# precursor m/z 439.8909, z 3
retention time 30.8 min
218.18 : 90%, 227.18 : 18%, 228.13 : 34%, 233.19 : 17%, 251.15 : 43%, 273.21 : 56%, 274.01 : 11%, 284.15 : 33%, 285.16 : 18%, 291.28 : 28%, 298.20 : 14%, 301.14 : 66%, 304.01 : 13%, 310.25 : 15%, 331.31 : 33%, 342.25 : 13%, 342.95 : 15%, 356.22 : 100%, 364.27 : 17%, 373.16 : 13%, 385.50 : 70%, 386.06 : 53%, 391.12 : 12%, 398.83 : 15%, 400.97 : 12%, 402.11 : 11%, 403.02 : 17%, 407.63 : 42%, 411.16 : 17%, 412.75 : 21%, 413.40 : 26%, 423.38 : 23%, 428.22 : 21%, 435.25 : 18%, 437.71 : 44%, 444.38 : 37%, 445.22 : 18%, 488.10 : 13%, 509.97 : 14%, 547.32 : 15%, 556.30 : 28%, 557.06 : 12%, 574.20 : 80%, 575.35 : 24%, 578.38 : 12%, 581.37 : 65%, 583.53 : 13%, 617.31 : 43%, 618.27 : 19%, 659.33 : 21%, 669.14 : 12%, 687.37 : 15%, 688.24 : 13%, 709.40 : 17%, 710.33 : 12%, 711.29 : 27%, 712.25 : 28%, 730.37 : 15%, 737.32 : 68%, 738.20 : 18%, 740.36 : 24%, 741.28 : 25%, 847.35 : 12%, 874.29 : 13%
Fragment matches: 218.18: y2, 331.31: y3, 444.38: y4, 581.37: y5, 291.28: y5(2+), 423.38: y7(2+), 301.14: b2, 574.20: b5, 737.32: b6, 874.29: b7, 437.71: b7(2+), 273.21: a2, 575.35: b5+i, 738.20: b6+i
Peptide matches:
1) YHGDTYHLIAK (very high)
PTMs: none
Formula: C61H88N16O17
Calculated mass: 1316.6513 Da
Matched intensity: 37%
Bonds covered: 7 of 10
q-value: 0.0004
Observed mass: 1316.651 Da
Order taken from the database: Y1-H2, G3-D4, A10-K11

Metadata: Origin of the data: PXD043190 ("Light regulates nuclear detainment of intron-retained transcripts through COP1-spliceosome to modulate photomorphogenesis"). organism=Arabidopsis thaliana. Proteins were subjected to digestion with trypsin. The instrument was Orbitrap Fusion, and the fragmentation method was HCD. Fragment masses are of low resolution, good to about 0.5 m/z.